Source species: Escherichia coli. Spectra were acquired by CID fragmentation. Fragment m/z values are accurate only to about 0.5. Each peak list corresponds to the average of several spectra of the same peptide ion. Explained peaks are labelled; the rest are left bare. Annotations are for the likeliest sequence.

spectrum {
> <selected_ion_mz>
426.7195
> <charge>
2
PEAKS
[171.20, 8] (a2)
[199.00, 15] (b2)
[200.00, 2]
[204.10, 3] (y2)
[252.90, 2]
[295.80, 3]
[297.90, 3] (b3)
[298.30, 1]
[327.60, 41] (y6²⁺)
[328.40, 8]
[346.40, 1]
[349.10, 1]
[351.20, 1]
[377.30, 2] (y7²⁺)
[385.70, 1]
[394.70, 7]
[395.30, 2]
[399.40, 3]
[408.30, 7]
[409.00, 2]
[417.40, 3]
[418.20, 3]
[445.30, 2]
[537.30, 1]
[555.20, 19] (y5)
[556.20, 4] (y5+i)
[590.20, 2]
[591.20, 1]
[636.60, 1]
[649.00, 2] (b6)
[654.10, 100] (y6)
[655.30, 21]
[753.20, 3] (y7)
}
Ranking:
* VVVM[+15.9949]GM[+15.9949]GK	almost certain
Modifications: oxidation on M4 and oxidation on M6
Chemical formula: C35H65N9O11S2
Monoisotopic mass: 851.4245 Da
Protein: Arabinose 5-phosphate isomerase KdsD (kdsD, P45395)
Organism: Escherichia coli